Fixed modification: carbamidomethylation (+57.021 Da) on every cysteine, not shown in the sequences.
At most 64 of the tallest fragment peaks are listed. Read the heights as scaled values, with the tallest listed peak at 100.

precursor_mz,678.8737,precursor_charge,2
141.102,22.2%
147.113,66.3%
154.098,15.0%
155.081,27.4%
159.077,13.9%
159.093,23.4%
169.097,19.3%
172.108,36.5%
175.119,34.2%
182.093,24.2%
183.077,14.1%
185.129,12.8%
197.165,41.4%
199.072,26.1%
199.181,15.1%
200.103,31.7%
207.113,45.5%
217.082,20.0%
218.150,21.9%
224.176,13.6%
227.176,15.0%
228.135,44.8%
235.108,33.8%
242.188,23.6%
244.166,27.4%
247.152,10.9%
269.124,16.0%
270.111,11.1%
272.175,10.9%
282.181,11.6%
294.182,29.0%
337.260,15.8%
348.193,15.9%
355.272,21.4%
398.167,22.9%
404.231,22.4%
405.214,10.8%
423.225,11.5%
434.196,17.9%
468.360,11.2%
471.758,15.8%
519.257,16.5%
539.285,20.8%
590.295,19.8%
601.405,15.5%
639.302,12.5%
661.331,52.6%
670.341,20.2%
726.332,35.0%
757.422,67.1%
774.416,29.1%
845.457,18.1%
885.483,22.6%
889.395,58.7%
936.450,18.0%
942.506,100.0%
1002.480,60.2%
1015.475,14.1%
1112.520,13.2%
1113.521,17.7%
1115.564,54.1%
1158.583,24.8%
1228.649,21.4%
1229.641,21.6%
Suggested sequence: KLILYSTDEFK, probability 99%
Theoretical neutral mass: 1355.7337 Da | Mass error: -0.6 ppm | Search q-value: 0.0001 | Protein: Actin-interacting protein 1 (A0A8R2AI39) | Order not fixed by the main ion series: T7-D8
Peaks accounted for:
147.11: y1
294.18: y2
423.23: y3
639.30: y5
726.33: y6
889.40: y7
1002.48: y8
1115.56: y9
1228.65: y10
242.19: b2
355.27: b3
468.36: b4
405.21: y3-H2O
224.18: b2-H2O
337.26: b3-H2O
1229.64: y10 isotope
Probably co-isolated: QASEPALAADWAK/2 at m/z 679.34, with b2 200.10, y2 218.15, y3 404.23, y4 519.26, y5 590.30, y6 661.33, y7 774.42, y8 845.46, y9 942.51, y11 1158.58

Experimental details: The origin of the sample is Bombyx mori. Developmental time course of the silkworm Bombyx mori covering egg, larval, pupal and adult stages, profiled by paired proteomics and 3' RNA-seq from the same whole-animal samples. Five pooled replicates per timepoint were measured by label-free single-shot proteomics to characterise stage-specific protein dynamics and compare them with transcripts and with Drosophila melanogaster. The peptides result from digestion with trypsin. Note that the data were acquired on Orbitrap Exploris 480 with HCD fragmentation.